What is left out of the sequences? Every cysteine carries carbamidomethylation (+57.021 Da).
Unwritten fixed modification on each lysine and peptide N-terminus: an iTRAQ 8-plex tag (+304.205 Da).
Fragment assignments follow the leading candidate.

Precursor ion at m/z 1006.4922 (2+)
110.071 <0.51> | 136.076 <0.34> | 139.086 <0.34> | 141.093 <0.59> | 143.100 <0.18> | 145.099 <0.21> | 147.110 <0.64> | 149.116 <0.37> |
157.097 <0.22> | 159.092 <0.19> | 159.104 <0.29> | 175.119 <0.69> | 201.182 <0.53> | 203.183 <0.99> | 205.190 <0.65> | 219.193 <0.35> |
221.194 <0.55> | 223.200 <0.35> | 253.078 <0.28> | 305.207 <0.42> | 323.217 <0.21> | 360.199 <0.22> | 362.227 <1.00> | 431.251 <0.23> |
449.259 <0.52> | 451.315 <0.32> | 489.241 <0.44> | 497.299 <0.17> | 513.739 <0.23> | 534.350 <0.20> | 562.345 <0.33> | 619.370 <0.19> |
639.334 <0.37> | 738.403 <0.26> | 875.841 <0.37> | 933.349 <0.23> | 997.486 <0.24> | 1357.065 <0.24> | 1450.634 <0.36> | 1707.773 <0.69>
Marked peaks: y1 = 175.119 | b1 = 362.227 | b2-18 = 431.251 | b2 = 449.259 | a3 = 534.350 | b3 = 562.345 | b4 = 619.370 | prec-18^2+ = 997.486 | y16 = 1450.634
Best hit: GSLGGGFSSGGFSGGSFSR 90%
Elemental formula: C80[13C]7H130N25[15N]O29
Matched intensity: 24%
Backbone bonds with an ion: 5 of 18
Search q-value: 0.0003
Organism: Homo sapiens

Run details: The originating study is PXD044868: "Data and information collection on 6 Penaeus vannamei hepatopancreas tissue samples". Sample from Penaeus vannamei. The proteins had been digested by trypsin. Instrument = Q Exactive HF.